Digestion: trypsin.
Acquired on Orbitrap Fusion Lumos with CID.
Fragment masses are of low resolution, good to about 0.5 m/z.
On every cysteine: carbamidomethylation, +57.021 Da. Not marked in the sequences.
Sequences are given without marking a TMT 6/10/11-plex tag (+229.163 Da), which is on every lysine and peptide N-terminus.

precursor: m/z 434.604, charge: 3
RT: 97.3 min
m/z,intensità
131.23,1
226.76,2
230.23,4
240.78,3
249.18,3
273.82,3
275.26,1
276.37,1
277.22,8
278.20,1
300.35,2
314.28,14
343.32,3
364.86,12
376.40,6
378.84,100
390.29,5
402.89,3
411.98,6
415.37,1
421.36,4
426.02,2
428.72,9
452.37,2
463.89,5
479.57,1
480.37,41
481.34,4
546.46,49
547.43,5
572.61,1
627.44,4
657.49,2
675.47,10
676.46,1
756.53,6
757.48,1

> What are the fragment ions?
376.40,y(1)
546.46,y(3)
273.82,y(3)^2
675.47,y(4)
411.98,y(5)^2
343.32,b(1)
240.78,b(2)^2
627.44,b(3)
314.28,b(3)^2
756.53,b(4)
378.84,b(4)^2
463.89,b(6)^2
402.89,y(5)-H2O^2
480.37,b(2) or y(6)^2
428.72,precursor-H2O^3
547.43,y(3) M+1
676.46,y(4) M+1
757.48,b(4) M+1

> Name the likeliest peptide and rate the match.
  IHFELGK, 98%